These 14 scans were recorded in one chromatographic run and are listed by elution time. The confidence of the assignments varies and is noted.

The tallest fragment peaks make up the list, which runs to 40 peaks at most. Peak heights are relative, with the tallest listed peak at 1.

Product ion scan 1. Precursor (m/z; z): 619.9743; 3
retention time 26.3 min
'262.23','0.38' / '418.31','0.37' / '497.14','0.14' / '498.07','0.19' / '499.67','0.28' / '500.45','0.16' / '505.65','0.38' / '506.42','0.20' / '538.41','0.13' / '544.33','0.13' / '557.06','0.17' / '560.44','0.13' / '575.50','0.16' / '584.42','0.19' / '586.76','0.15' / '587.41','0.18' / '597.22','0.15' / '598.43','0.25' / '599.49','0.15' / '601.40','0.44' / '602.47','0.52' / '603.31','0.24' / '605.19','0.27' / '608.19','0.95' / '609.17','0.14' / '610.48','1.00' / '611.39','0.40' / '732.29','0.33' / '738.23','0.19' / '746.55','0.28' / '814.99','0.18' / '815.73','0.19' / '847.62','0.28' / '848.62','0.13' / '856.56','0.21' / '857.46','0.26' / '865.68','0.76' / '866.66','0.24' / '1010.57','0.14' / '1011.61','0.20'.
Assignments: 560.44 y_4; 746.55 y_6; 847.62 y_7; 1010.57 y_8; 505.65 y_8(2+); 814.99 y_15(2+); 865.68 y_16(2+); 1011.61 b_10; 557.06 b_11(2+); 856.56 b_16(2+) or y_16-H2O(2+)
Rank 1: KTGQAAGFSYTDANK[Carbamidomethyl]NK
P(correct): 0.45
Lower-ranked matches: KTGQAAGFSYTD[Carbamidomethyl]ANKNK, 0.25

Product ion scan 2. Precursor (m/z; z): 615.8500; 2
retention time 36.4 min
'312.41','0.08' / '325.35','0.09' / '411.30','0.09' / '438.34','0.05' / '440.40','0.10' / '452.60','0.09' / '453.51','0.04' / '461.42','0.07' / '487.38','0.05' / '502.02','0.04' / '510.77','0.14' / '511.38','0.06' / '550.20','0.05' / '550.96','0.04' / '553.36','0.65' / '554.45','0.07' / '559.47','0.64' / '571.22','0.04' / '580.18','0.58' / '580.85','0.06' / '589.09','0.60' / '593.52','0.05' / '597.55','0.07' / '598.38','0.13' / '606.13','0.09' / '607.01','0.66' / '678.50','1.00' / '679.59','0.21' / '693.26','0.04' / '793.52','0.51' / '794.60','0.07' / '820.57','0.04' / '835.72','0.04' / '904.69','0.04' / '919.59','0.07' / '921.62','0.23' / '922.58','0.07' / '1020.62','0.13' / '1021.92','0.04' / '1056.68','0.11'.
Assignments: 312.41 y_2; 411.30 y_3; 678.50 y_6; 793.52 y_7; 921.62 y_8; 461.42 y_8(2+); 1020.62 y_9; 510.77 y_9(2+); 559.47 y_10(2+); 438.34 b_4; 553.36 b_5; 820.57 b_8; 919.59 b_9; 1056.68 b_10; 607.01 parent-H2O(2+); 554.45 b_5 iso1; 679.59 y_6 iso1; 794.60 y_7 iso1; 922.58 y_8 iso1
Rank 1: LPVQN[Deamidated]GPIVHR
P(correct): 0.99

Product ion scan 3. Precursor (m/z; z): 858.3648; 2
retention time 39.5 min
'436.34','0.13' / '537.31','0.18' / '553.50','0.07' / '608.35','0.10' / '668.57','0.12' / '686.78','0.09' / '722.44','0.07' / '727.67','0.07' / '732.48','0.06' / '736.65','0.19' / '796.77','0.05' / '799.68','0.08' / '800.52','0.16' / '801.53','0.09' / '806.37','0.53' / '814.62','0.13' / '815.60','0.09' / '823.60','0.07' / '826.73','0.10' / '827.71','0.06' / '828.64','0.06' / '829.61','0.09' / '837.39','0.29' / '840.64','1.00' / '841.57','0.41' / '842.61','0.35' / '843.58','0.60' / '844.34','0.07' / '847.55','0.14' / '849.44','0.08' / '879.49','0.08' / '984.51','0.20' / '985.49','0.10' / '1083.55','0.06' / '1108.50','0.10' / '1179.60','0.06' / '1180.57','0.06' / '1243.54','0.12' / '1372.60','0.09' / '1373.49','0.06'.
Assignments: 436.34 y_3; 537.31 y_4; 608.35 y_5; 722.44 y_6; 837.39 y_7; 984.51 y_8; 1083.55 y_9; 1243.54 y_10; 1372.60 y_11; 686.78 y_11(2+); 736.65 y_12(2+); 732.48 b_6; 879.49 b_7; 1108.50 b_9; 1179.60 b_10; 849.44 parent-H2O(2+); 985.49 y_8 iso1; 1373.49 y_11 iso1
Rank 1: MIVEC[Carbamidomethyl]VM[Oxidation]N[Deamidated]NATC[Carbamidomethyl]TR
P(correct): 0.70
Lower-ranked matches: MIVEC[Carbamidomethyl]VM[Oxidation]NN[Deamidated]ATC[Carbamidomethyl]TR, 0.25

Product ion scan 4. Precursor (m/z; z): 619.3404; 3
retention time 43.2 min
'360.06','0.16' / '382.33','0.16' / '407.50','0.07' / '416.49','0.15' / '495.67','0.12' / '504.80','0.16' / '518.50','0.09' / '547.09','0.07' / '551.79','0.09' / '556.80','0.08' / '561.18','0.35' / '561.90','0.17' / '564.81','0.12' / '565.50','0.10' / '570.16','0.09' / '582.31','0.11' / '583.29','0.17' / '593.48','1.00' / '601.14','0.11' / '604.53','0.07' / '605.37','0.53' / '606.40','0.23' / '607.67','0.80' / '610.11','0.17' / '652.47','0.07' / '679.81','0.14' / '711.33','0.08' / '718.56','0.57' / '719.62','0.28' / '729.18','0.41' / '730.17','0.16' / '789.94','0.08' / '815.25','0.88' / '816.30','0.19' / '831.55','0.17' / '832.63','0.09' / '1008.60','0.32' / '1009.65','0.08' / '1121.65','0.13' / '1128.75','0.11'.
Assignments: 518.50 y_5; 605.37 y_6; 718.56 y_7; 360.06 y_7(2+); 831.55 y_8; 416.49 y_8(2+); 1128.75 y_11; 564.81 y_11(2+); 679.81 y_13(2+); 729.18 y_14(2+); 815.25 y_16(2+); 570.16 b_11(2+); 382.33 b_4-H2O; 582.31 b_6-H2O; 583.29 b_6-NH3; 711.33 b_7-NH3; 561.18 b_11-H2O(2+); 606.40 y_6 iso1; 719.62 y_7 iso1; 832.63 y_8 iso1
Rank 1: QVGN[Deamidated]VTKPTVIISQEGGK
P(correct): 0.80

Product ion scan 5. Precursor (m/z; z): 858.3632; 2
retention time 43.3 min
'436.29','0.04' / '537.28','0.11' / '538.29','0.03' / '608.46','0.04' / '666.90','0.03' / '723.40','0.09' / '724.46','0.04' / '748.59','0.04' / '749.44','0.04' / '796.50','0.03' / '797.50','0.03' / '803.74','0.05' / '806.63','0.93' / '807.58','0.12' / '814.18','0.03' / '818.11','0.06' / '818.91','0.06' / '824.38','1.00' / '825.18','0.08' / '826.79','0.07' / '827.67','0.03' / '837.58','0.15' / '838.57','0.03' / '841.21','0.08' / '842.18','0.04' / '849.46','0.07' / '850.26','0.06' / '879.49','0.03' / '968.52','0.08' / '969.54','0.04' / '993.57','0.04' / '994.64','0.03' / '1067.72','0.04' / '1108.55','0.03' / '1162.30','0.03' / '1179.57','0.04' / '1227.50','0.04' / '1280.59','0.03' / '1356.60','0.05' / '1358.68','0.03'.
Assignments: 436.29 y_3; 537.28 y_4; 608.46 y_5; 723.40 y_6; 837.58 y_7; 968.52 y_8; 1067.72 y_9; 1227.50 y_10; 1356.60 y_11; 748.59 b_6; 879.49 b_7; 993.57 b_8; 1108.55 b_9; 1179.57 b_10; 1280.59 b_11; 849.46 parent-H2O(2+); 538.29 y_4 iso1; 724.46 y_6 iso1; 838.57 y_7 iso1; 969.54 y_8 iso1; 994.64 b_8 iso1
Rank 1: M[Oxidation]IVEC[Carbamidomethyl]VMNN[Deamidated]ATC[Carbamidomethyl]TR
P(correct): 0.90
Lower-ranked matches: M[Oxidation]IVEC[Carbamidomethyl]VMN[Deamidated]NATC[Carbamidomethyl]TR, 0.10

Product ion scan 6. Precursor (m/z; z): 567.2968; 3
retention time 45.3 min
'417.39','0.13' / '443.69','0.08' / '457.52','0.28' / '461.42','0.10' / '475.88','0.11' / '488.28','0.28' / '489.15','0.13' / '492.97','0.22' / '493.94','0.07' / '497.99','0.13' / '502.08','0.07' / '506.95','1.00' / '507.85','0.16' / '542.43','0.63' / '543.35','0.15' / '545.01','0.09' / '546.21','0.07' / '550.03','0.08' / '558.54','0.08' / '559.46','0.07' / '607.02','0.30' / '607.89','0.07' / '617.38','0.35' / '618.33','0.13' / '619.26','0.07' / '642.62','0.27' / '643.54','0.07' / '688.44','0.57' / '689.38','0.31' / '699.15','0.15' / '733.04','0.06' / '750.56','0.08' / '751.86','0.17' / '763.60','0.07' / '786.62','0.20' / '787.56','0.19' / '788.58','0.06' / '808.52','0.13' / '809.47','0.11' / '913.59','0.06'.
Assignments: 417.39 y_3; 488.28 y_4; 617.38 y_5; 688.44 y_6; 475.88 y_8(2+); 786.62 y_15(2+); 750.56 b_8; 913.59 b_9; 457.52 b_9(2+); 506.95 b_10(2+); 542.43 b_11(2+); 607.02 b_12(2+); 642.62 b_13(2+); 699.15 b_14(2+); 763.60 b_15(2+); 497.99 b_10-H2O(2+); 618.33 y_5 iso1; 689.38 y_6 iso1
Rank 1: KIGGHGAEYVAEALER
P(correct): 0.99

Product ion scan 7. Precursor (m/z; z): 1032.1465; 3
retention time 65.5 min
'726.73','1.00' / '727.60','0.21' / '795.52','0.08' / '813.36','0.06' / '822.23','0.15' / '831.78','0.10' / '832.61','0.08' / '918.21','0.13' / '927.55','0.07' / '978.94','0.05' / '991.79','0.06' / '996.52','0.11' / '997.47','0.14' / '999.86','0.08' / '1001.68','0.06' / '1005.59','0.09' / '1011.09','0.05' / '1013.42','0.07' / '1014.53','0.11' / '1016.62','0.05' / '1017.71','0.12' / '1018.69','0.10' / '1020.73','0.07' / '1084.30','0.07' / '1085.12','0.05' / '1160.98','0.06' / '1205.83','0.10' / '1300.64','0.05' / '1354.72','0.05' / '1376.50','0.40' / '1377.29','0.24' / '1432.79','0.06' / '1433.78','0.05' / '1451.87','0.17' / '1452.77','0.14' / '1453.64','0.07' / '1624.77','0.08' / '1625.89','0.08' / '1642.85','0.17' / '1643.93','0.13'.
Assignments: 1017.71 y_7; 726.73 y_11(2+); 831.78 y_13(2+); 1376.50 y_23(2+); 918.21 y_23(3+); 927.55 b_8; 1432.79 b_13; 1642.85 b_15; 822.23 b_15(2+); 1624.77 b_15-H2O; 1451.87 b_25-H2O(2+); 996.52 a_9; 1433.78 b_13 iso1; 1625.89 b_15-H2O iso1; 1643.93 b_15 iso1
Rank 1: ENVPEDSRPSTGYPLPPQIFN[Deamidated]EC[Carbamidomethyl]QYR
P(correct): 0.20
Lower-ranked matches: ENVPEDSRPSTGYPLPPQIFNEC[Carbamidomethyl]QYR selected as M+1, 0.15; ENVPEDSRPSTGYPLPPQ[Deamidated]IFNEC[Carbamidomethyl]QYR, 0.10; ENVPEDSRPSTGYPLPPQIFNEC[Carbamidomethyl]Q[Deamidated]YR, 0.05

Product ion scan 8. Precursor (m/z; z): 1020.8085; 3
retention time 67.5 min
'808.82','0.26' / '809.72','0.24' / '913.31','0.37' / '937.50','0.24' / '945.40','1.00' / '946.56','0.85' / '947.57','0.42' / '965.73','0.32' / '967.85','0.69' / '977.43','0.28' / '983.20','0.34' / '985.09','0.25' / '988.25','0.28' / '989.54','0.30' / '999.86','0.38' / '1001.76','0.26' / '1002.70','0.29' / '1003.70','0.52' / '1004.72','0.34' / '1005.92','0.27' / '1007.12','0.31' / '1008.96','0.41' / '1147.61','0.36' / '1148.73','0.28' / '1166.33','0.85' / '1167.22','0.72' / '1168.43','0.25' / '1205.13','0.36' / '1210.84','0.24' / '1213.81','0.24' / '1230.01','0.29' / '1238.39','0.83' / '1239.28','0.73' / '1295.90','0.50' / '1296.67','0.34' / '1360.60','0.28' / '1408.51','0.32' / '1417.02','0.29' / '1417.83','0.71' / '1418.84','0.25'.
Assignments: 913.31 y_7; 1147.61 y_9; 808.82 y_13(2+); 1238.39 y_21(2+); 1295.90 y_22(2+); 1360.60 y_23(2+); 1417.83 y_24(2+); 983.20 y_25(3+); 937.50 y_15-H2O(2+); 1148.73 y_9 iso1
Rank 1: ILNEDGSPN[Deamidated]LDFKPEDQPHFDIKDEF
P(correct): 0.40
Lower-ranked matches: ILNEDGSPNLDFKPEDQ[Deamidated]PHFDIKDEF, 0.10; ILNEDGSPNLDFKPEDQPHFDIKDEF selected as M+1, 0.10; ILN[Deamidated]EDGSPNLDFKPEDQPHFDIKDEF, 0.10

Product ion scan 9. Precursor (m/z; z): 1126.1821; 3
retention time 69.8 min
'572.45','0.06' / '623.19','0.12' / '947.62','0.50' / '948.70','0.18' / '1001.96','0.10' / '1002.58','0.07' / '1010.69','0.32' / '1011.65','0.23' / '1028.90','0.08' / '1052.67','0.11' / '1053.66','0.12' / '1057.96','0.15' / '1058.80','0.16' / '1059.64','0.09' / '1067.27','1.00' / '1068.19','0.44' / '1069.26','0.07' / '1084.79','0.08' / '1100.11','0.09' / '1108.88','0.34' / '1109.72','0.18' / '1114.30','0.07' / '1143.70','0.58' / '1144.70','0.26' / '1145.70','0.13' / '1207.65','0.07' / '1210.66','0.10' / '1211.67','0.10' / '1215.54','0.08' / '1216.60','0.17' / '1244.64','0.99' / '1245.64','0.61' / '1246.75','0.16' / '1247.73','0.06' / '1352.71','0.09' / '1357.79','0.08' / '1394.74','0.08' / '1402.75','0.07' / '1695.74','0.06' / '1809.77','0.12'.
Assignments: 947.62 y_8; 1143.70 y_10; 572.45 y_10(2+); 1244.64 y_11; 623.19 y_11(2+); 1357.79 y_12; 1028.90 y_18(2+); 1402.75 y_24(2+); 1809.77 b_16; 1010.69 b_18(2+); 1067.27 b_19(2+); 1215.54 b_22(2+); 1057.96 b_19-H2O(2+); 1108.88 b_20-H2O(2+); 948.70 y_8 iso1; 1144.70 y_10 iso1; 1245.64 y_11 iso1
Rank 1: AAADLMTYC[Carbamidomethyl]DAHAC[Propionamide]EDPLITPVPTSENPFR
P(correct): 0.35

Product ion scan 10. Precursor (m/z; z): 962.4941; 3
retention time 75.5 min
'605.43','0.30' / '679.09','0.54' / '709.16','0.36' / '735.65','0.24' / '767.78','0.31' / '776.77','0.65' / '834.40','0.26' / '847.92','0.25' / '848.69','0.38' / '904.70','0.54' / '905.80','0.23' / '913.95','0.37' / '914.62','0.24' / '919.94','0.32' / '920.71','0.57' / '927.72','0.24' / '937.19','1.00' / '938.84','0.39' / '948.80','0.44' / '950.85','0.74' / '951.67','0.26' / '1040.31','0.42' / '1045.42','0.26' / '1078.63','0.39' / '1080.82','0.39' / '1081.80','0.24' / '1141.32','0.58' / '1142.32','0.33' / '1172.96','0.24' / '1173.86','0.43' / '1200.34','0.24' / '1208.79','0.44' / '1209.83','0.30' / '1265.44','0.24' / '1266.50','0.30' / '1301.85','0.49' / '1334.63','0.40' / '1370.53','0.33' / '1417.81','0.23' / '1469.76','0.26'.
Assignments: 605.43 y_5; 920.71 y_8; 1078.63 y_10; 709.16 y_14(2+); 834.40 y_16(2+); 1045.42 y_20(2+); 1080.82 y_21(2+); 1172.96 y_23(2+); 1208.79 y_24(2+); 1265.44 y_25(2+); 679.09 b_14(2+); 1469.76 b_15; 735.65 b_15(2+); 847.92 b_18(2+); 904.70 b_19(2+); 1040.31 b_22(2+); 1141.32 b_24(2+); 1266.50 b_26(2+); 1301.85 b_27(2+); 1370.53 b_28(2+); 913.95 b_28(3+)
Rank 1: VADALANAAGHLDDLPGALSALSDLHAHK and a sodium ion in place of a proton (+21.982 Da), position not fixed by the fragments
P(correct): 0.90

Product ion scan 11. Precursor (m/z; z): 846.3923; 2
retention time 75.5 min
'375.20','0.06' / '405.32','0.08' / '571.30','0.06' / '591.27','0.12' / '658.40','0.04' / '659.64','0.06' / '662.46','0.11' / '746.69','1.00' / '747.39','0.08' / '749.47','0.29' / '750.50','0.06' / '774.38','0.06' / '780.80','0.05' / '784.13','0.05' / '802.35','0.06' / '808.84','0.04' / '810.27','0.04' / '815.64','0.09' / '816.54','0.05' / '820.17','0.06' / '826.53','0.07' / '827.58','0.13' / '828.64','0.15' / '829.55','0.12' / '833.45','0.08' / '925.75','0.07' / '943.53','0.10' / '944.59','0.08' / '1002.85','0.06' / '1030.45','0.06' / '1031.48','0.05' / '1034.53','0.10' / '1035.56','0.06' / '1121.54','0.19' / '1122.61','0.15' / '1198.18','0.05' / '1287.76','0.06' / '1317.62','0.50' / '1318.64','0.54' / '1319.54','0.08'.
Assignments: 405.32 y_3; 591.27 y_4; 662.46 y_5; 749.47 y_6; 1034.53 y_8; 1121.54 y_9; 1317.62 y_11; 746.69 y_12(2+); 375.20 b_3; 571.30 b_5; 658.40 b_6; 943.53 b_8; 1030.45 b_9; 1287.76 b_11; 826.53 b_7-H2O; 750.50 y_6 iso1; 1031.48 b_9 iso1; 1035.56 y_8 iso1; 1122.61 y_9 iso1
Rank 1: SLC[Propionamide]PVSWVSAWDDR
P(correct): 0.90

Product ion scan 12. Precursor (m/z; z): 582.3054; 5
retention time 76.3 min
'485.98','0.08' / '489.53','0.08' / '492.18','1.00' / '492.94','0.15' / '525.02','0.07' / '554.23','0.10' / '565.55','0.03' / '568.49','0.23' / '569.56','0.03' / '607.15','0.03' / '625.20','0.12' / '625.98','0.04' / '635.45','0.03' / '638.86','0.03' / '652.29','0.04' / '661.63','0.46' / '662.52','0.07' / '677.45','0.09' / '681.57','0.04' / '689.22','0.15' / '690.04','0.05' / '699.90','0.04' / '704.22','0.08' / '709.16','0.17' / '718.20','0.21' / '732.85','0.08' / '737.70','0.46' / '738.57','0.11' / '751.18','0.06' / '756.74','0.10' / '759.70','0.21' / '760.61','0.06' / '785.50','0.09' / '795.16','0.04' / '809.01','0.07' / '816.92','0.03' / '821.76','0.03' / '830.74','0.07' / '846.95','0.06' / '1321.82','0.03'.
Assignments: 525.02 y_9(2+); 568.49 y_10(2+); 689.22 y_13(2+); 737.70 y_14(2+); 492.18 y_14(3+); 809.01 y_24(3+); 1321.82 b_14; 661.63 b_14(2+); 718.20 b_15(2+); 795.16 b_17(2+); 830.74 b_18(2+); 652.29 b_14-H2O(2+); 489.53 y_8(2+) or b_11(2+); 709.16 b_15-H2O(2+) or y_20(3+)
Rank 1: IADALASAAGHLDDLPGALSALSDLH[Carbamidomethyl]AHK
P(correct): 0.30
Lower-ranked matches: IADALASAAGHLDDLPGALSALSDLHAH[Carbamidomethyl]K, 0.30; IADALASAAGHLDDLPGALSALSD[Carbamidomethyl]LHAHK, 0.10

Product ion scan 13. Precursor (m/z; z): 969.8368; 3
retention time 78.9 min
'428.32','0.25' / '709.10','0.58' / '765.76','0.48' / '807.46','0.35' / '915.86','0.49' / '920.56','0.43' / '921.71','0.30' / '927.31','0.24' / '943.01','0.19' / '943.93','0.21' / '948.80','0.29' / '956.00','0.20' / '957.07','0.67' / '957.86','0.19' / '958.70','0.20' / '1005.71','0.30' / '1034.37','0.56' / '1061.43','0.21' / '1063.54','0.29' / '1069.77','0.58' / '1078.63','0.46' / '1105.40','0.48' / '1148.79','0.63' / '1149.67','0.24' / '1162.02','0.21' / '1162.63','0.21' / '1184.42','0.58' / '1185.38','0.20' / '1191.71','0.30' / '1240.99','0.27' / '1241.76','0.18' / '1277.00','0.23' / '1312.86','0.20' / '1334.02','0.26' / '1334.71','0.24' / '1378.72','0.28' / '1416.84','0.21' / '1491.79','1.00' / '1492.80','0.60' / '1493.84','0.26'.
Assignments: 807.46 y_7; 920.56 y_8; 1078.63 y_10; 1191.71 y_11; 1416.84 y_14; 709.10 y_14(2+); 765.76 y_15(2+); 1005.71 y_19(2+); 1034.37 y_20(2+); 1069.77 y_21(2+); 1105.40 y_22(2+); 1148.79 y_23(2+); 1184.42 y_24(2+); 1240.99 y_25(2+); 428.32 b_4; 1378.72 b_14; 1491.79 b_15; 915.86 b_19(2+); 1312.86 b_27(2+); 921.71 y_8 iso1; 1492.80 b_15 iso1
Rank 1: IAD[Carbamidomethyl]ALASAAGHLDDLPGALSALSDLHAHK
P(correct): 0.45
Lower-ranked matches: [Carbamidomethyl]-IADALASAAGHLDDLPGALSALSDLHAHK, 0.20

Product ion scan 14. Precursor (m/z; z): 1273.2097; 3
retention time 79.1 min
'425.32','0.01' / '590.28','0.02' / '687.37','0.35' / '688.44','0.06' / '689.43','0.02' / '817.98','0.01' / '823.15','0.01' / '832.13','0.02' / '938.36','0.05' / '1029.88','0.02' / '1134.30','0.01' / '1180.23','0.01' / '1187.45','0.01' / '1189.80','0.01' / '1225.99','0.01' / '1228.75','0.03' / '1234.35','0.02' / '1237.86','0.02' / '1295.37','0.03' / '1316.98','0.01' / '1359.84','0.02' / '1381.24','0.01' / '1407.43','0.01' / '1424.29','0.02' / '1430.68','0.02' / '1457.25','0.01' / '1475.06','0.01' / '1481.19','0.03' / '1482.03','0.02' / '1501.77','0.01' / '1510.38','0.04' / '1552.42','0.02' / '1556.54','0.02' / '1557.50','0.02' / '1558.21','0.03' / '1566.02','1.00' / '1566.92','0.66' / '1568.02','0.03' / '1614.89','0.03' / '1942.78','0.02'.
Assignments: 687.37 y_6; 1228.75 y_11; 832.13 b_14(2+); 938.36 b_16(2+); 1481.19 b_25(2+); 1566.02 b_27(2+); 1614.89 b_28(2+); 688.44 y_6 iso1
Rank 1: FWHDSDAVLGHFSYPDPSQ[Deamidated]WTDEELGIPPDDED
P(correct): 0.35

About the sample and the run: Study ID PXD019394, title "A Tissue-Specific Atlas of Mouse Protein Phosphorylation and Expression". Material from Mus musculus was analysed. Sample details: run type: fraction series; material: brain; extract: whole proteome, in-gel tryptic digest; fraction: 12. The proteins underwent trypsin digestion. The mass spectrometer used was LTQ Orbitrap, with CID as the fragmentation method. The fragment scans are low resolution (about ±0.5 m/z).